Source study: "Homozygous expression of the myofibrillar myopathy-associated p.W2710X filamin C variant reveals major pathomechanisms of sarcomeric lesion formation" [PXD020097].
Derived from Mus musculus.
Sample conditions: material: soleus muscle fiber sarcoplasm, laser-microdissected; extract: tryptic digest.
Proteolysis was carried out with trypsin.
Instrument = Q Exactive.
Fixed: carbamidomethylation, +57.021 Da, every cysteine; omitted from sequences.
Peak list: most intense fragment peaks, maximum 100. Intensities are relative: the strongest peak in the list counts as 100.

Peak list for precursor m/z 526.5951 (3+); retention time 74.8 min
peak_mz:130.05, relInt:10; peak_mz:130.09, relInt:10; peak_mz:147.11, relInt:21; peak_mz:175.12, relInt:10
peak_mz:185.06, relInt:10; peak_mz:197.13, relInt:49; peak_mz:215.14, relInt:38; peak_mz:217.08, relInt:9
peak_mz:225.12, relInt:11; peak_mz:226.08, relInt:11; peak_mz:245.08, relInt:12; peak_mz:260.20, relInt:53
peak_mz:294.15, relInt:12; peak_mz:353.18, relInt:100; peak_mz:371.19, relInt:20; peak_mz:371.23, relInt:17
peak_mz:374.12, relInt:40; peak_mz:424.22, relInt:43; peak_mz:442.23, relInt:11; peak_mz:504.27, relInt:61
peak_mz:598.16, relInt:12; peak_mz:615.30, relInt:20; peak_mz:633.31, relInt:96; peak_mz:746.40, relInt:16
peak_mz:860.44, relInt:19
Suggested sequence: ELQAFENIEDEIK (high)
Modifications: none | Molecular formula: C69H108N16O26 | Theoretical neutral mass: 1576.7621 Da | Matched intensity: 84% | Bond coverage: 8 of 12 | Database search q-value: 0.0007 | Protein match: Calsequestrin-1 (Casq1, O09165) | Protein positions: 169-181
Marked peaks:
130.09 → y(1)-NH3
147.11 → y(1)
215.14 → a(2)
217.08 → int. ED-CO
225.12 → b(2)-H2O
245.08 → int. ED
260.20 → y(2)
353.18 → b(3)-H2O
371.19 → b(3)
371.23 → y(3)-H2O
374.12 → int. EDE
424.22 → b(4)-H2O
442.23 → b(4)
504.27 → y(4)
615.30 → y(5)-H2O
633.31 → y(5)
746.40 → y(6)
860.44 → y(7)